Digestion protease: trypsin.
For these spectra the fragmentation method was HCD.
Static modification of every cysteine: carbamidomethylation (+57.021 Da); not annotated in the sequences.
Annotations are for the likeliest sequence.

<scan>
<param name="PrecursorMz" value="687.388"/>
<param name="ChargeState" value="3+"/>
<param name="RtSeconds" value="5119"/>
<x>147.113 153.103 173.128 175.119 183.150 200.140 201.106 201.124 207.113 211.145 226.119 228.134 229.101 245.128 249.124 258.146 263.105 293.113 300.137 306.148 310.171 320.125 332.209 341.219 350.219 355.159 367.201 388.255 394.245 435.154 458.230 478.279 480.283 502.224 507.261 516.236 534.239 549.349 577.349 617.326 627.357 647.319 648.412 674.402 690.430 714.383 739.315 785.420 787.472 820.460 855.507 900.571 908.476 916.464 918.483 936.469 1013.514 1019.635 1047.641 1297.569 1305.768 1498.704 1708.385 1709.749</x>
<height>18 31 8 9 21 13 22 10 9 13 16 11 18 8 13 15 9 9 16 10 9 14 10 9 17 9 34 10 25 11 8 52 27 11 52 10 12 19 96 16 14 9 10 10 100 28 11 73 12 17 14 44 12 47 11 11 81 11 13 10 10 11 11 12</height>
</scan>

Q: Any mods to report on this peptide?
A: Modifications to report: none.

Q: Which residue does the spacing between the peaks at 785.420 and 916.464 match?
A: The difference is 131.044, which corresponds to methionine (M), residue mass 131.040.

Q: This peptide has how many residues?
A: The peptide is 18 residues long.

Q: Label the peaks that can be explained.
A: 147.113 = y1 | 183.150 = internal IP-CO | 200.140 = a2 | 201.106 = internal PM-CO | 211.145 = internal IP | 228.134 = b2 | 229.101 = internal PM | 245.128 = internal FP | 300.137 = internal PMA | 306.148 = internal ASF | 310.171 = y2 | 341.219 = b3 | 350.219 = internal LHV | 367.201 = y3 | 394.245 = b7^2 | 478.279 = b4 | 480.283 = y4 | 507.261 = y9^2 | 534.239 = internal PMASF | 549.349 = a5 | 577.349 = b5 | 627.357 = y5 | 647.319 = internal PMASFI | 690.430 = b6 | 714.383 = y6 | 785.420 = y7 | 787.472 = b7 | 900.571 = b8 | 916.464 = y8 | 1013.514 = y9 | 1019.635 = a9 | 1047.641 = b9

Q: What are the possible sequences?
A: NLLHVIPIFPMASFIGYK
Estimated confidence: very strong, 99%

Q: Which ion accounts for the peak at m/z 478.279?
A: The identity of the m/z 478.279 peak is b4: the first 4 residues (NLLH), charge 1+.